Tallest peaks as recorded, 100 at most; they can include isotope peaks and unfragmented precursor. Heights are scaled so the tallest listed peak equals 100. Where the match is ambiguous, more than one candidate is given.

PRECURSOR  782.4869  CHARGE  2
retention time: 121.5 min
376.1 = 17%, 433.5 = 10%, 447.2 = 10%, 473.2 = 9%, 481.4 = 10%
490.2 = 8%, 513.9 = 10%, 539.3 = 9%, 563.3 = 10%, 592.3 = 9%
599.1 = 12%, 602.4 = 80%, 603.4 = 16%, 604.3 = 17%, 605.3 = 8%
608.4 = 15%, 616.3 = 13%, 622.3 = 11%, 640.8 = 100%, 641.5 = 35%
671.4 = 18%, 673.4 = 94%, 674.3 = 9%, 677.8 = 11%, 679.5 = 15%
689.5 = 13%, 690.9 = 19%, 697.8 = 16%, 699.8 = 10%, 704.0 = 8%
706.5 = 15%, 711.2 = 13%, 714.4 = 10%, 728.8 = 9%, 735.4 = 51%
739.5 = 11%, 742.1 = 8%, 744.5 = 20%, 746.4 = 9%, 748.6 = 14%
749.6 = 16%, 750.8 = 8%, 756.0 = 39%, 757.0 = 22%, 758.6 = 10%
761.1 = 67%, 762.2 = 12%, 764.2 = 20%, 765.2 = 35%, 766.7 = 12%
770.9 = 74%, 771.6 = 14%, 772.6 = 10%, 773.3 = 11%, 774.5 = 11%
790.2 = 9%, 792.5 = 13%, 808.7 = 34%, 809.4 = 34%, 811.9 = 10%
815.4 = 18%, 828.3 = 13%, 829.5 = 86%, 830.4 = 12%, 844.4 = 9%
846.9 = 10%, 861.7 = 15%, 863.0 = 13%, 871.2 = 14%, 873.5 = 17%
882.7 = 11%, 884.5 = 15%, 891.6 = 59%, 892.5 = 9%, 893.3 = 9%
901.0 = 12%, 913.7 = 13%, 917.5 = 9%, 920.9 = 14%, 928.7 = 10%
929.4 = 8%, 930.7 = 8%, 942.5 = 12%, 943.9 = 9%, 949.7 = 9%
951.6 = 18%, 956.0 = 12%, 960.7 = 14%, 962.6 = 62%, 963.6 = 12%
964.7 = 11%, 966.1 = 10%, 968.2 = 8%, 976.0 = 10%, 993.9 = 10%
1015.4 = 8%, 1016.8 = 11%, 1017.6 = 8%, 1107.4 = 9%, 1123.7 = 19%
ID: GLLPQLLGVAPEK[+229.1629]
Estimated probability: 0.65
Other possibilities: GLIPQLIGVAPEK[+229.1629] (confidence 0.30)
The sequence fits with Ile and with Leu.
Measured neutral mass: 1562.959 Da
Fragment matches (first sequence):
376.1  y1
481.4  a5
602.4  y3
603.4  y3 iso1
622.3  b6
640.8  y10++
673.4  y4
674.3  y4 iso1
735.4  b7
792.5  b8
829.5  y6
830.4  y6 iso1
873.5  b9-H2O
891.6  b9
892.5  b9 iso1
942.5  y7
962.6  b10
963.6  b10 iso1

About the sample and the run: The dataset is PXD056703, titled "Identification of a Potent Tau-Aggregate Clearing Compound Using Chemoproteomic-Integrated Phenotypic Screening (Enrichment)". The sample derives from Homo sapiens. The sample: strain: SH-SY5Y; material: cell lysate; extract: streptavidin enrichment of probe-labelled proteins. The peptides result from digestion with trypsin. Spectra were acquired by CID fragmentation; the instrument was Orbitrap Fusion Lumos. MS2 resolution: low (0.5 m/z tolerance).